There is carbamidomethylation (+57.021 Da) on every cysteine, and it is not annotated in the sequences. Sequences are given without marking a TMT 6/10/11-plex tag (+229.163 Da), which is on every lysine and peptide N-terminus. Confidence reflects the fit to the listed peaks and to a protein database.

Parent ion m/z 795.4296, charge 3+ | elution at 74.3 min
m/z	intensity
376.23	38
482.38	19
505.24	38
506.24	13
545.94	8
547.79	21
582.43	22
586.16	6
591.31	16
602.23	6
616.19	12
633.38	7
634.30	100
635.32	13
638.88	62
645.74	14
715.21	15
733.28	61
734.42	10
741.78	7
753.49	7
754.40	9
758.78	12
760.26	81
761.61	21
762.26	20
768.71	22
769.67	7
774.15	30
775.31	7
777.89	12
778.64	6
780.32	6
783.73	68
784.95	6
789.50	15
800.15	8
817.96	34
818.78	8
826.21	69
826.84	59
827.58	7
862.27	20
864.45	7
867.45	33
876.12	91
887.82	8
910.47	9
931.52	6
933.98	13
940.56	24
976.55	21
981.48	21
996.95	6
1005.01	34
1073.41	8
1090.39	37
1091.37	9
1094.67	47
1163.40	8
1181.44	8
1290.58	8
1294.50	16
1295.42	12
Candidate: IYQPSYLSINNEVEEK
Confidence: secure
Alternatives: none close
Modified residues: only the fixed ones; Calculated mass: 2383.2677 Da; Precursor error: -0.3 ppm; Explained intensity: 62%; Cleavages seen: 11 of 15; Protein match: Mitogen-activated protein kinase kinase kinase 5 (Map3k5, O35099); Residues: 576-591; Order not fixed by the main ion series: I1-P4, V13-E14
Labelled peaks: y1 376.23, y2 505.24, y7 2+ 545.94, b8-H2O 2+ 582.43, b8 2+ 591.31, y8 2+ 602.23, b3-H2O or y3-H2O 616.19, y3 or b3 634.30, b9-H2O 2+ 638.88, y9 2+ 645.74, y4 733.28, y4 M+1 734.42, b11 2+ 762.26, y11 2+ 783.73, p-H2O 3+ 789.50, b12 2+ 826.21, y12 2+ 827.58, y5 862.27, y13 2+ or b13 2+ 876.12, y6 976.55, b6 981.48, b15 2+ 1005.01, y7-NH3 1073.41, y7 1090.39, y7 M+1 1091.37, b7 1094.67, b8 1181.44, y9 1290.58, b9 1294.50, b9 M+1 1295.42

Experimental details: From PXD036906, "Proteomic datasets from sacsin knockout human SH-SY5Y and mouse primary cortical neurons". In terms of species, the sample is from Mus musculus. Proteins were proteolysed with trypsin. Fragmentation method: CID. The fragment scans are low resolution (about ±0.5 m/z).